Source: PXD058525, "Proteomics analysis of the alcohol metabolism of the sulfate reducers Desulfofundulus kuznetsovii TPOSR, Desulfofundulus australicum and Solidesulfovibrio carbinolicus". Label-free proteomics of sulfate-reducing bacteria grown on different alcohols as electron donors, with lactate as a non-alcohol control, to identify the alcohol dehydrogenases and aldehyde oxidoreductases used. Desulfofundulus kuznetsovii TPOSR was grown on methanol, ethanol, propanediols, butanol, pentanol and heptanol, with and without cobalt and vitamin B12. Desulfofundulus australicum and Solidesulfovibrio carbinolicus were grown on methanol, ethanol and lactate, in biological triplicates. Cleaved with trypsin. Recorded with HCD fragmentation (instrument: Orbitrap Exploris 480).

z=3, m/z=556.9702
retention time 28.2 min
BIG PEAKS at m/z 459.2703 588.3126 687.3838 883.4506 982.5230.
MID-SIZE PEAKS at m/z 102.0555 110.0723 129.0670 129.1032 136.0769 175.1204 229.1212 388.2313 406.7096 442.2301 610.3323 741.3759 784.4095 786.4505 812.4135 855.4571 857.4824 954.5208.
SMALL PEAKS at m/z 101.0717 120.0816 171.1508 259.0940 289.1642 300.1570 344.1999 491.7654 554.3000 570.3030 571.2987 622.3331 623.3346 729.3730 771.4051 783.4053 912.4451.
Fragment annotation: y1 +R (175.1204), y2 +N (289.1642), y3 +V (388.2313), y4 +A (459.2703), y5 +E (588.3126), y6 +V (687.3838), y6++ (344.1999), y7 +V (786.4505), y8 +A (857.4824), b2 +GA (129.0670), b6 (610.3323), b7 +M (741.3759), b8 +A (812.4135), b8++ (406.7096), b9 +A (883.4506), b9++ (442.2301), b10 +V (982.5230), b10++ (491.7654), y5-H2O (570.3030), a2 (101.0717), a9 (855.4571), a10 (954.5208), int(VE) (229.1212), int(VEA) (300.1570), immonium E (102.0555)
Suggested sequence: GALRPDMAAVVEAVNR - confident, 99%
PTMs: none | Mass error: +6.6 ppm | Matched intensity: 83% | From protein: Bifunctional NAD(P)H-hydrate repair enzyme (nnrD, A0A4P6HJD6) | Residues: 143-158 | Observed mass: 1667.889 Da